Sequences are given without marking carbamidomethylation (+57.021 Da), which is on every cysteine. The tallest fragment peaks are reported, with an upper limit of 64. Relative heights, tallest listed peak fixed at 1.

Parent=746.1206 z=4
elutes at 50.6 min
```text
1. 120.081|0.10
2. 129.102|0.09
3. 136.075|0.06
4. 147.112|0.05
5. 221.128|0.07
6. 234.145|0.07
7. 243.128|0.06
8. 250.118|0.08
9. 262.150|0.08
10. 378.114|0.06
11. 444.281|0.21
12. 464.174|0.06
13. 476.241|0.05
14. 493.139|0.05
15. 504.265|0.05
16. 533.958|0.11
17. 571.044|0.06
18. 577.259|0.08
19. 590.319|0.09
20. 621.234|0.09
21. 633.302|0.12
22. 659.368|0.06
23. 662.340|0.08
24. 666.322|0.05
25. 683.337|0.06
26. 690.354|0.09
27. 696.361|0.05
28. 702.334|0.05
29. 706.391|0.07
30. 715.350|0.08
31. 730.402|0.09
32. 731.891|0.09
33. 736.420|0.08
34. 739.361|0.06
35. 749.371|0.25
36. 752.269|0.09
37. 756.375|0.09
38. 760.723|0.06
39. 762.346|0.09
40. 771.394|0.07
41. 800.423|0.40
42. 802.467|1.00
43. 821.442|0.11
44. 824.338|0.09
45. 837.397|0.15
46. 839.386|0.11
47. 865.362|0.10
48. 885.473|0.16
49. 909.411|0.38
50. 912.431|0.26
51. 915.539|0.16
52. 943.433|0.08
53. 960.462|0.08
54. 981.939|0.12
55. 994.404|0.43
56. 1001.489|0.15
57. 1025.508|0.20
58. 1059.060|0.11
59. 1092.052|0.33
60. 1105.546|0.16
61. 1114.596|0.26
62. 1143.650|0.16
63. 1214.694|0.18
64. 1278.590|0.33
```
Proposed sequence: KDMMDMLEFAGLHGVKPM(+15.99)IETFPLSK
Match probability: 90%
Precursor error: -1.3 ppm | Intensity explained: 27% | Bond coverage: 11 of 25 | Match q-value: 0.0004 | Precursor neutral mass: 2980.453 Da | Order not shown by the fragments: K1-D5, F9-A10, G11-L12, G14-I19, E20-F22, P23-L24
Fragment matches: 147.11 (y(1)), 234.15 (y(2)), 444.28 (y(4)), 821.44 (y(7)), 731.89 (y(13)++), 800.42 (y(14)++), 533.96 (y(14)+++), 885.47 (y(16)++), 1059.06 (y(19)++), 621.23 (b(5)), 752.27 (b(6)), 865.36 (b(7)), 994.40 (b(8)), 129.10 (y(1)-H2O), 378.11 (int(DMM)), 493.14 (int(DMMD)), 120.08 (immonium F)

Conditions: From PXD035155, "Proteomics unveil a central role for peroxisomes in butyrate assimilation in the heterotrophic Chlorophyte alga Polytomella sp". Sample species: Polytomella sp. SAG 198.80. The proteins were cleaved with trypsin. Measured on Q Exactive HF.